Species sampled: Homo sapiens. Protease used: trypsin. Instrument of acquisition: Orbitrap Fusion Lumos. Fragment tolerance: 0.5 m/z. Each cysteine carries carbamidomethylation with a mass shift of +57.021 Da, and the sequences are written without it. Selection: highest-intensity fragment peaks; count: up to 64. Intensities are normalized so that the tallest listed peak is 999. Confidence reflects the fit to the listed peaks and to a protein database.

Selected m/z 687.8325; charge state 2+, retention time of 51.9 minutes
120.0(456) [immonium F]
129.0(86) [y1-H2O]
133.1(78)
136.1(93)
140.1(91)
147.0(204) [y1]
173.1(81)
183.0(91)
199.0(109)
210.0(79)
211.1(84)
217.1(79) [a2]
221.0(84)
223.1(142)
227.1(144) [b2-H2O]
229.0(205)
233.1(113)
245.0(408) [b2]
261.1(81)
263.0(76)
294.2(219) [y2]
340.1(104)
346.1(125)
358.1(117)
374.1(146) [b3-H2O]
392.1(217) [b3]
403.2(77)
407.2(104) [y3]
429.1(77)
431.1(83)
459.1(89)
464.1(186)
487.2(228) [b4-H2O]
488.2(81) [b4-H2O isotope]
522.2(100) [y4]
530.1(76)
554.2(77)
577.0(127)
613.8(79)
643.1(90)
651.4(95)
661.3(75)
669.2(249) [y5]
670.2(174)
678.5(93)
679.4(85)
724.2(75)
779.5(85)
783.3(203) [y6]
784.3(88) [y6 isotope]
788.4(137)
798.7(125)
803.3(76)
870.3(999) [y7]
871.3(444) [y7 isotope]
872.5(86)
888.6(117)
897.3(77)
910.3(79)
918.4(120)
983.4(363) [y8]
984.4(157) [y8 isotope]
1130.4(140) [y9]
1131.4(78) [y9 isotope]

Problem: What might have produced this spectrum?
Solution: EDFLSNFDIFK (confident)